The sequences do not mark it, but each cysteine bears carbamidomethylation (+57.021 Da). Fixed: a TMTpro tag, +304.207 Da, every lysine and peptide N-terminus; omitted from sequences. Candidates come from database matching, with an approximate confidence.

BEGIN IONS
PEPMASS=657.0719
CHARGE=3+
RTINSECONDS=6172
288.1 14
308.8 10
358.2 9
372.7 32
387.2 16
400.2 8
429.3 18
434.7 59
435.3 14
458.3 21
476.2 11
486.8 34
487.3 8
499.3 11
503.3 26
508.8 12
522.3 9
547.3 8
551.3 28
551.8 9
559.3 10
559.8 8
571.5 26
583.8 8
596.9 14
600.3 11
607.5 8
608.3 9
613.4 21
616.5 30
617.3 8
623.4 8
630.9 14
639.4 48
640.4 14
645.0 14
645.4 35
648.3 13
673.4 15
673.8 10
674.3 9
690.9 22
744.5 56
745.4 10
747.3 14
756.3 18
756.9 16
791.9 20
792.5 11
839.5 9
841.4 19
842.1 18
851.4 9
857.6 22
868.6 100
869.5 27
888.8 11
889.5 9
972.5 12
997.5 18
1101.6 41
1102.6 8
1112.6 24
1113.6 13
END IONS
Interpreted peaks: y2 at 288.1, y3 at 387.2, y4 at 458.3, y5 at 571.5, y8 at 868.6, y8^2+ at 434.7, y9 at 997.5, y9^2+ at 499.3, y10 at 1112.6, y11^2+ at 613.4, b2 at 503.3, b3 at 616.5, b4 at 744.5, b5 at 857.6, b6 at 972.5, b6^2+ at 486.8, b7 at 1101.6, b7^2+ at 551.3, b11^2+ at 756.9, b12^2+ at 791.9, b13^2+ at 841.4, b10-18^2+ at 690.9, b3 iso1 at 617.3, b4 iso1 at 745.4, y8 iso1 at 869.5, b7 iso1 at 1102.6, y10 iso1 at 1113.6
Best candidate: VVLQLDEPSLIAVLR (high)
Monoisotopic mass: 1968.1944 Da
Mass error: -0.3 ppm
Matched intensity: 58%
Backbone bonds with an ion: 10 of 14
Observed mass: 1968.194 Da
Order not shown by the fragments: V1-V2, P8-L10, L14-R15

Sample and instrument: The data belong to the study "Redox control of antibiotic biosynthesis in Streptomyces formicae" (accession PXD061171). Sample origin: Streptomyces formicae. Experimental condition: material: whole-cell biomass; medium: SFM agar; time: 5 days growth. The protein sample was treated with trypsin for digestion. Tandem mass spectra were obtained on Orbitrap Eclipse by means of CID fragmentation. Fragment m/z values are accurate only to about 0.5.